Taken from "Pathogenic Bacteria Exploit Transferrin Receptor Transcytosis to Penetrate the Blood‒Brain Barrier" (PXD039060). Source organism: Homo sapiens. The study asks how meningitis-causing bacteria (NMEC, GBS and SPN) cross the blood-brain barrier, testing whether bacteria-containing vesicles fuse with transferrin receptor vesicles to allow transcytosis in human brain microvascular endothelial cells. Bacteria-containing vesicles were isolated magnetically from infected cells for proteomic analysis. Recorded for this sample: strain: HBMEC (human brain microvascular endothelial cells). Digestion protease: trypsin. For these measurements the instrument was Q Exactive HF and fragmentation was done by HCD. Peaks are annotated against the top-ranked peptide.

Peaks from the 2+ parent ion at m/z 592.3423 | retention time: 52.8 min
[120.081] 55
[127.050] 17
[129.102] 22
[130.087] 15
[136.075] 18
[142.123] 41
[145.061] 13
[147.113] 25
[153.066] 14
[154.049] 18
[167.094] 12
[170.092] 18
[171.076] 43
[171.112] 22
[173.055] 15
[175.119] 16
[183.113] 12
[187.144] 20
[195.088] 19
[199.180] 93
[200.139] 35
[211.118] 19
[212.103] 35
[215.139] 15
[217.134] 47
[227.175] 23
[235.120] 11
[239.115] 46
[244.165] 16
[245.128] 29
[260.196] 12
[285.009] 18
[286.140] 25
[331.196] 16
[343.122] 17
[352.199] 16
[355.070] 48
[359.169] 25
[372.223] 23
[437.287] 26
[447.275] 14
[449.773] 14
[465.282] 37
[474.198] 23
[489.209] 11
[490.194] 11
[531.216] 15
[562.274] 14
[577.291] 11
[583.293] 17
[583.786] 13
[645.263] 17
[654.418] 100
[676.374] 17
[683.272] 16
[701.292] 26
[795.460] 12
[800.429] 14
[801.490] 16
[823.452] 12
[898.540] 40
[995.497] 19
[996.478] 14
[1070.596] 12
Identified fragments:
ion	m/z
y1	147.113
y2	244.165
y3	331.196
y6	654.418
y7	801.490
y8	898.540
y8++	449.773
y10	1070.596
b2	171.112
b3	286.140
y1-H2O	129.102
y1-NH3	130.087
immonium F	120.081
Best match: LGDPFPILSPK
Match probability: 0.99
Formula: C57H90N12O15 | Monoisotopic mass: 1182.6649 Da | Cleavages seen: 8 of 10 | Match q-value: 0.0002 | From protein: Golgi pH regulator A (GPR89A, B7ZAQ6) | Position in protein: 127-137 | Organism: Homo sapiens